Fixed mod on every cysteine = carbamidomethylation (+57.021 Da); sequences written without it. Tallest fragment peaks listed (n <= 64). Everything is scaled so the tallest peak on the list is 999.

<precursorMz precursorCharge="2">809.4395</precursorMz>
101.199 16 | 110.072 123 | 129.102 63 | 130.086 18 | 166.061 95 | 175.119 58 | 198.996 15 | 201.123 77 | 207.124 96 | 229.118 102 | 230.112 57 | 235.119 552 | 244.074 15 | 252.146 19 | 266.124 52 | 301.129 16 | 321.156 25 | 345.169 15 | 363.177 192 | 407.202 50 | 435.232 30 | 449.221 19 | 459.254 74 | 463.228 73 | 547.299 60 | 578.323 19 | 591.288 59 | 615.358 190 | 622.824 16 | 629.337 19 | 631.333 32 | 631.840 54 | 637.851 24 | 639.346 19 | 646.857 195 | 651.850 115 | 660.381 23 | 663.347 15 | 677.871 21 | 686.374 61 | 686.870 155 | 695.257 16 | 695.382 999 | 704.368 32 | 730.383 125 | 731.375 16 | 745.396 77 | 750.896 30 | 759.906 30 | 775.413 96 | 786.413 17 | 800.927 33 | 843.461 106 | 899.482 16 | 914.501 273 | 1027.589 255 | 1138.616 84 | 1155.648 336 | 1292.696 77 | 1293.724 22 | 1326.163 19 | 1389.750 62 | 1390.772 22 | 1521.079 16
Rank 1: VEPHQLAIDRPSQK (confident, 99%)
Molecular formula: C70H116N22O22
Precursor mass error: +0.6 ppm
Matched intensity: 83%
Bonds covered: 10 of 13
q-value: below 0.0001
Source protein: Alpha-tubulin N-acetyltransferase 1 (ATAT1, Q5SQI0)
Order not fixed by the main ion series: P11-K14
Labelled peaks:
y4: 459.254
y5: 615.358
y6: 730.383
y7: 843.461
y8: 914.501
y9: 1027.589
y10: 1155.648
y10++: 578.323
y11: 1292.696
y11++: 646.857
y12: 1389.750
y12++: 695.382
y13++: 759.906
b2: 229.118
b4: 463.228
b5: 591.288
b6: 704.368
b7: 775.413
y1-H2O: 129.102
y1-NH3: 130.086
y10-NH3: 1138.616
y11-H2O++: 637.851
y12-NH3++: 686.870
y13-H2O++: 750.896
b12-H2O++: 663.347
a2: 201.123
a4: 435.232
p-NH3++: 800.927
int PH-CO: 207.124
int PH: 235.119
int HQ: 266.124
int PHQ: 363.177
int PHQLA: 547.299
int PHQLAI: 660.381
H immonium: 110.072

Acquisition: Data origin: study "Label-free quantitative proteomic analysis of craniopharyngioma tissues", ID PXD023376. Taxon: Homo sapiens. Sample details: material: tumor tissue; clinical group: adamantinomatous craniopharyngioma. Peptides were generated by digestion with trypsin. Data were collected with HCD fragmentation on Q Exactive Plus.